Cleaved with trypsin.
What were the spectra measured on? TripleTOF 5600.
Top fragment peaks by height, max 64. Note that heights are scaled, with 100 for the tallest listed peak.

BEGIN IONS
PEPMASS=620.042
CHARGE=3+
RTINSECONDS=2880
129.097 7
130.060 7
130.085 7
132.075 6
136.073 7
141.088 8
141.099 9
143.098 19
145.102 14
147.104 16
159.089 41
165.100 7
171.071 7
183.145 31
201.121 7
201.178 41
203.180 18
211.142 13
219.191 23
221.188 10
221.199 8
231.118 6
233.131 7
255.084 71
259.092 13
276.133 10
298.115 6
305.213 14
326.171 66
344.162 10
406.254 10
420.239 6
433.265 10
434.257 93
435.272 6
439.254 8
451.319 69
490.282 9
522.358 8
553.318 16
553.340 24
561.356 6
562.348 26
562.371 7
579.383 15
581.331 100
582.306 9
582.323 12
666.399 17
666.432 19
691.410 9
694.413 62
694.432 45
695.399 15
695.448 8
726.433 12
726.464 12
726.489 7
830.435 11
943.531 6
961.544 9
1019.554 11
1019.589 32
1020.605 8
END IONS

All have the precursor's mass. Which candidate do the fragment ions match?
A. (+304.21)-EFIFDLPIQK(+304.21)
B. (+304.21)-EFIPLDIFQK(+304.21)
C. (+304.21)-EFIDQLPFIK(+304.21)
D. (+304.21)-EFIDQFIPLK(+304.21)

(+304.21)-EFIPLDIFQK(+304.21), choice B. In terms of matched b and y ions, the counts are 5 for A, 7 for B, 4 for C and 4 for D.

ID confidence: almost certain
Fragment matches:
m/z 305.213: whole tag
m/z 326.171: internal PLD
m/z 406.254: a_1
m/z 434.257: b_1
m/z 439.254: internal IPLD
m/z 451.319: y_1
m/z 553.318: a_2
m/z 562.348: y_2-NH3
m/z 579.383: y_2
m/z 581.331: b_2
m/z 694.413: b_3
m/z 726.433: y_3
m/z 1019.554: b_6